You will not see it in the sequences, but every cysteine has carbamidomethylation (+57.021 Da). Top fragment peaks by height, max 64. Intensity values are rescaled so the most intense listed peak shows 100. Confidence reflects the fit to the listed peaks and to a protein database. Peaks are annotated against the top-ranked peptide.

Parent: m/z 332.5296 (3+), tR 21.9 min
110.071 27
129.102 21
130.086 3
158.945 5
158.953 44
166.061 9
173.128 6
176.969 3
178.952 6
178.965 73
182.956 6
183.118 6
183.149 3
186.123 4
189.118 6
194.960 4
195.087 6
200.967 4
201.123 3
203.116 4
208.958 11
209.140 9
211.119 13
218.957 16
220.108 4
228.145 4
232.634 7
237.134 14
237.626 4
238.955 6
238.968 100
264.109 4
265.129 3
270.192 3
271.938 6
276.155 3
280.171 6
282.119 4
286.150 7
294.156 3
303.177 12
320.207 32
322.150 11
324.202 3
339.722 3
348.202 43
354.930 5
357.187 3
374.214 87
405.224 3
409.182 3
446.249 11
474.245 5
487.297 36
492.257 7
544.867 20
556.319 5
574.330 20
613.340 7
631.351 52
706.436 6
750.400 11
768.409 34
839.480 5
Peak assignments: 303.177 (y3 +RAG), 374.214 (y4 +A), 487.297 (y5 +L), 574.330 (y6 +S), 631.351 (y7 +G), 768.409 (y8 +H), 183.118 (b3 2+ +KVH), 286.150 (y3-NH3), 357.187 (y4-NH3), 556.319 (y6-H2O), 613.340 (y7-H2O), 750.400 (y8-H2O), 348.202 (b3-NH3), 405.224 (b4-NH3), 203.116 (b4-NH3 2+), 492.257 (b5-NH3), 173.128 (int. SL-CO), 195.087 (int. HG), 201.123 (int. SL), 209.140 (int. VH-CO), 228.145 (int. AR), 237.134 (int. VH), 264.109 (int. HGS-H2O), 282.119 (int. HGS), 294.156 (int. VHG), 110.071 (immonium H)
Putative IDs:
1) KVHGSLARAG - very high, 99%
Molecular formula: C42H74N16O12
Intensity explained: 47%
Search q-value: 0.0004
From protein: Ubiquitin-like FUBI-ribosomal protein eS30 fusion protein (FAU, P62861)
Protein's organism: Homo sapiens
Stretches of unproven order: K1-V2, R8-G10

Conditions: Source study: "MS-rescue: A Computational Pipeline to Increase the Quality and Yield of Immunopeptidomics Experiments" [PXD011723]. organism=Homo sapiens. Protease digestion: not performed. Mass spectrometer used: Orbitrap Fusion Lumos.